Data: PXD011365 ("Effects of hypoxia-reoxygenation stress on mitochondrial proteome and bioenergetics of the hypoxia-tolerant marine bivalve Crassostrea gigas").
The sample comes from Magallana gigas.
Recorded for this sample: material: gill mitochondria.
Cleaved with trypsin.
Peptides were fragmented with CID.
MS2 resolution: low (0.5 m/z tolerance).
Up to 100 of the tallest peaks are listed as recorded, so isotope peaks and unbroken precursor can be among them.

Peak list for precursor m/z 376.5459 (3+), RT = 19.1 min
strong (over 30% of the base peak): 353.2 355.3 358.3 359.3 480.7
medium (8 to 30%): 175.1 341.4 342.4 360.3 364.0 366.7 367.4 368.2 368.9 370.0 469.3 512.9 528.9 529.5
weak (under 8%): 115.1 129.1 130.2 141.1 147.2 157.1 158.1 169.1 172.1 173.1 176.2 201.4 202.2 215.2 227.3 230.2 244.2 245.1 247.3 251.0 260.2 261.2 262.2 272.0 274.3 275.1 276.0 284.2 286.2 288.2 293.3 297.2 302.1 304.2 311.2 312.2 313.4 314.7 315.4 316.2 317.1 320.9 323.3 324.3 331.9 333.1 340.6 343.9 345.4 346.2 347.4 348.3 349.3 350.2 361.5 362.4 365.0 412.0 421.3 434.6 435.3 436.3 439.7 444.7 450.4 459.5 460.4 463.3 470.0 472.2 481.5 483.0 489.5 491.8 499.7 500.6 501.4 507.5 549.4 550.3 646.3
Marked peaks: [(147.2, "y1 +K"), (260.2, "y2 +L"), (480.7, "y7++"), (528.9, "y8++ +P"), (353.2, "y8+++"), (169.1, "b2 +AP"), (355.3, "b3 +W")]
Peptide call: APWKQQELK [90%]
Modified residues: none; Elemental formula: C52H82N14O14; Calculated mass: 1126.6135 Da; Error: +2.1 ppm; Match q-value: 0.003; Precursor neutral mass: 1126.616 Da; Order not fixed by the main ion series: K4-E7